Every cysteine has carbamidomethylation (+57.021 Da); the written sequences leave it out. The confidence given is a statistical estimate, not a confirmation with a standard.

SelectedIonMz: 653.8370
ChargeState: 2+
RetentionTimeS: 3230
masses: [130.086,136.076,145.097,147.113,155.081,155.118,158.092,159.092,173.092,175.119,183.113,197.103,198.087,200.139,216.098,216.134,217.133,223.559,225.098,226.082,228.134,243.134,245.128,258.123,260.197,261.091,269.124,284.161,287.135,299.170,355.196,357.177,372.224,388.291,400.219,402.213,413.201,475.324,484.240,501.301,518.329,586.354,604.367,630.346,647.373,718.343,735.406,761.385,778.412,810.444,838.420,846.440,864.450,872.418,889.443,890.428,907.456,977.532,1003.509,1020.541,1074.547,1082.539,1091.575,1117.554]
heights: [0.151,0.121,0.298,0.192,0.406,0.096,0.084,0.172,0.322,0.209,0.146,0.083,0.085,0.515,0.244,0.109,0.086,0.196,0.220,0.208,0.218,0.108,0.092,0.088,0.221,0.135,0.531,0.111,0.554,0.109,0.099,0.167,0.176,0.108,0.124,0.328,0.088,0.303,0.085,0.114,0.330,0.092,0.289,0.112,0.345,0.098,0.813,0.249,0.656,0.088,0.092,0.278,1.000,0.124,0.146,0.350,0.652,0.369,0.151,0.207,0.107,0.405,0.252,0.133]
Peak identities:
- 130.086: y1-NH3
- 145.097: a2
- 147.113: y1
- 155.081: b2-H2O
- 173.092: b2
- 198.087: int(TN-H2O)
- 200.139: int(NL-CO)
- 216.098: int(TN)
- 228.134: int(NL)
- 243.134: int(LE)
- 260.197: y2
- 261.091: int(EM)
- 269.124: b3-H2O
- 287.135: b3
- 357.177: int(NLE)
- 372.224: a4
- 400.219: b4
- 501.301: y4-NH3
- 518.329: y4
- 630.346: y5-NH3
- 647.373: y5
- 761.385: y6-NH3
- 778.412: y6
- 889.443: y7-H2O
- 890.428: y7-NH3
- 907.456: y7
- 1003.509: y8-NH3
- 1020.541: y8
- 1117.554: y9-NH3
Candidate: ATNLEMESK[Carbamyl]LK
Reliability: likely, 75%

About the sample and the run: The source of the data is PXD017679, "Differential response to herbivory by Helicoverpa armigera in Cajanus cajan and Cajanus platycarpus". The material is from Cajanus cajan. Recorded for this sample: material: leaf. The protease used was trypsin. Source instrument: Q Exactive HF.